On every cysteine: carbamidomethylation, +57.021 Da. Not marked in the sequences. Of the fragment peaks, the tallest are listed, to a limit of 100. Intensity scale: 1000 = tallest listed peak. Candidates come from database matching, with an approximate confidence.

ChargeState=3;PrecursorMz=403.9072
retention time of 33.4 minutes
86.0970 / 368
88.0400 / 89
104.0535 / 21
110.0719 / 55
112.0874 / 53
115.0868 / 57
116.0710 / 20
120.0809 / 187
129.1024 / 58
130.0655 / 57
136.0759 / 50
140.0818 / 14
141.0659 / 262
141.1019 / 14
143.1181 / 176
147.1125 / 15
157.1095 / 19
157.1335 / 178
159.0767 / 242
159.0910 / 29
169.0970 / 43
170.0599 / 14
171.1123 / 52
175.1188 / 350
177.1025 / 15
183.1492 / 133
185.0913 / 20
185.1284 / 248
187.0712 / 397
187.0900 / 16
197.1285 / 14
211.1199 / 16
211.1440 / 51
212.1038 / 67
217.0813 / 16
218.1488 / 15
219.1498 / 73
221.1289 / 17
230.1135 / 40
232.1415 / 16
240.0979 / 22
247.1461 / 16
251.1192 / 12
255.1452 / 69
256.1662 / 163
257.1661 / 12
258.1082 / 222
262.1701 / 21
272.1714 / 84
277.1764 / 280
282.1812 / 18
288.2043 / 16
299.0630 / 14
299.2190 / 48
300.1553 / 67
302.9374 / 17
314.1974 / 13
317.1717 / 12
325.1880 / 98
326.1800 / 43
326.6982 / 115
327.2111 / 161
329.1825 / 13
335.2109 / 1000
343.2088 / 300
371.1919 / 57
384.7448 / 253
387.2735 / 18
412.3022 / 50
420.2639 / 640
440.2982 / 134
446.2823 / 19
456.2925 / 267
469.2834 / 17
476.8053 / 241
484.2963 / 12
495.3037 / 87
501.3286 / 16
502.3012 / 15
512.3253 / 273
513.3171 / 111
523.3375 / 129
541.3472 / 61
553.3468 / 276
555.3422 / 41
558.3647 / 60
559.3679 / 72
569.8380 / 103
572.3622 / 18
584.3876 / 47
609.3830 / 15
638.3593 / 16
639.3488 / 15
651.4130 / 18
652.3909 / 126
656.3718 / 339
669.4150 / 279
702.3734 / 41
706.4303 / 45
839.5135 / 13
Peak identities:
ion	m/z
y1	175.1188
y4	501.3286
y5	572.3622
y6	669.4150
y6²⁺	335.2109
y7²⁺	384.7448
y8	839.5135
y8²⁺	420.2639
y9²⁺	476.8053
y10²⁺	512.3253
y11²⁺	569.8380
b2	187.0712
b3	258.1082
b4	371.1919
y1-H2O	157.1095
y4-NH3	484.2963
y6-NH3	652.3909
y6-NH3²⁺	326.6982
b3-H2O	240.0979
a2	159.0767
a3	230.1135
int(PA-CO)	141.1019
int(AV-CO)	143.1181
int(AL-CO)	157.1335
int(PA)	169.0970
int(AV)	171.1123
int(AL)	185.1284
int(VP)	197.1285
int(ALA)	256.1662
int(DAL)	300.1553
int(VPAG)	325.1880
int(GLR)	327.2111
int(PAGLR)	495.3037
immonium L/I	86.0970
immonium D	88.0400
immonium R-NH3	112.0874
Suggested sequence: ADALAVPAGLRR, probability 99%
PTMs: none
Elemental formula: C52H92N18O15
Precursor error: +0.7 ppm
Bond coverage: 9 of 11
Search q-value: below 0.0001
Source protein: Uncharacterized protein (FRAAL1240, Q0RRB9)
Position in protein: 272-283
Species: Frankia alni
Precursor neutral mass: 1208.700 Da

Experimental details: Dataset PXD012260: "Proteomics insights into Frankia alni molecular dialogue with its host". Species: Frankia alni ACN14a. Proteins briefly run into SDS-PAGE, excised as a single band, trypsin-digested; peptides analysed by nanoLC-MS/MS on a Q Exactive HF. Sample details: strain: ACN14a. Protein cleavage by trypsin.